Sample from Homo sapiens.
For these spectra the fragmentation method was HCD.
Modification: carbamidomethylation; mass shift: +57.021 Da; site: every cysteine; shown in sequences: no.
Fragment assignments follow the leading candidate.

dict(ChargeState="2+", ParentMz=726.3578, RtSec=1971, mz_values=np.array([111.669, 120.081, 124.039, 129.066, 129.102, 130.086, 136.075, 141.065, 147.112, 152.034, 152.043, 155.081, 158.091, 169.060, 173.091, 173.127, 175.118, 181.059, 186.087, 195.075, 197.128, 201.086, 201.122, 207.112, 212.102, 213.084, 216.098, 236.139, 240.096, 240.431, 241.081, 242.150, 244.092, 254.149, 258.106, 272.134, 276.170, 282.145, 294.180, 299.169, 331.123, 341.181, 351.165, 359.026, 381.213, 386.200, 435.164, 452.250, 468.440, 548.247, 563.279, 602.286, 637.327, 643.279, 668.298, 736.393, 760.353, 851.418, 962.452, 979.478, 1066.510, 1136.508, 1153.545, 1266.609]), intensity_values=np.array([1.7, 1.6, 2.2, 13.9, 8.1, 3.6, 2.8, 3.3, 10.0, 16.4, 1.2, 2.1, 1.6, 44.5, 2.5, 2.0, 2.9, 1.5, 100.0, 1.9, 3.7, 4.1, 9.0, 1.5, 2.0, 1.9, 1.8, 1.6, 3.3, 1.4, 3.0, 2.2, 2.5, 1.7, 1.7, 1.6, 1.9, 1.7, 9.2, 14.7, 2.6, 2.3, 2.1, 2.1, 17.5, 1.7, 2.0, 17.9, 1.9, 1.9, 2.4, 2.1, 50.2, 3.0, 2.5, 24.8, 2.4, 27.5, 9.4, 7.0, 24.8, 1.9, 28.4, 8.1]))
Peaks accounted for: y1 = 147.11; y2 = 294.18; y3 = 381.21; y4 = 452.25; y6 = 637.33; y7 = 736.39; y8 = 851.42; y9 = 979.48; y10 = 1066.51; y11 = 1153.55; y12 = 1266.61; b2 = 186.09; b3 = 299.17; b4 = 386.20; y1-18 = 129.10; y1-17 = 130.09; y2-18 = 276.17; y5-17 = 563.28; y9-17 = 962.45; y11-17 = 1136.51; b2-17 = 169.06; b3-17 = 282.15; a2 = 158.09; internal LS-28 = 173.13; internal LS = 201.12; internal SQ = 216.10; internal QL = 242.15; internal QD = 244.09; internal SQD = 331.12; imm F = 120.08
Candidate: GQLSSQDVGQASFK
Est. probability: 99%
Modified residues: none
Molecular formula: C61H98N18O23
Precursor mass error: -2.9 ppm
Bonds covered: 11 of 13
Observed mass: 1450.701 Da